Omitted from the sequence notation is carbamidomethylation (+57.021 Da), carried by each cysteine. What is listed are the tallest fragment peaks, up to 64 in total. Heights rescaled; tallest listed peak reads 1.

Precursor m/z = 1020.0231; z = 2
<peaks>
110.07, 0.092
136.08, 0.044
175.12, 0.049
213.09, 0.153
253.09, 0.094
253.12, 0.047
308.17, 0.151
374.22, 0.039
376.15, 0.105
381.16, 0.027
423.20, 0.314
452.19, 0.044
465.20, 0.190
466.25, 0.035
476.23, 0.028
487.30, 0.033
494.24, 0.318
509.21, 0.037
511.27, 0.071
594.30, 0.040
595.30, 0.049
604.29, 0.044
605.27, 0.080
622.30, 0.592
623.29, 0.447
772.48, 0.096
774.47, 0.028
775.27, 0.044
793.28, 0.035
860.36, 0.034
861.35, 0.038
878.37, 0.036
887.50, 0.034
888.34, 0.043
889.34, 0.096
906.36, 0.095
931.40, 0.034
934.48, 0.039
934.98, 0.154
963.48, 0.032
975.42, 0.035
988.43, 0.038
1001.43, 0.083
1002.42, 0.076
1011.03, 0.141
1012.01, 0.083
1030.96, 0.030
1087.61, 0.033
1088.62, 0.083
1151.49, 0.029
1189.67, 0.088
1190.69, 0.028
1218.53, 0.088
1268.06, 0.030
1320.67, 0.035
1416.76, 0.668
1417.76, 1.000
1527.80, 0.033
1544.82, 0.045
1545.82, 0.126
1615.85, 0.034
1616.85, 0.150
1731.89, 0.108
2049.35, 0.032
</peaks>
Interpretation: LGHDAQ(+0.98)PMTSLDTAILAQR 95%
Formula: C86H143N25O30S
Matched intensity: 59%
Source protein: Serine/threonine-protein kinase 40 (STK40, Q8N2I9)
Organism: Homo sapiens
Precursor neutral mass: 2038.032 Da
Stretches of unproven order: P7-T9, S10-L11, T13-I15, A17-Q18
Peak labels: imm H 110.07; y1 175.12; b3 308.17; y3 374.22; int(GHDA) 381.16; b4 423.20; b5-H2O 476.23; y4 487.30; b5 494.24; b6-H2O 605.27; b6 623.29; y7 772.48; y8 887.50; y17^2 934.98; y18^2 963.48; parent-H2O^2 1011.03; y10 1087.61; y13 1416.76; y13 iso1 1417.76; y14-H2O 1527.80; y14 1545.82; y15 1616.85; y16 1731.89

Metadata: The sample derives from Homo sapiens. The peptides result from digestion with trypsin. The technique used to fragment the peptides was HCD.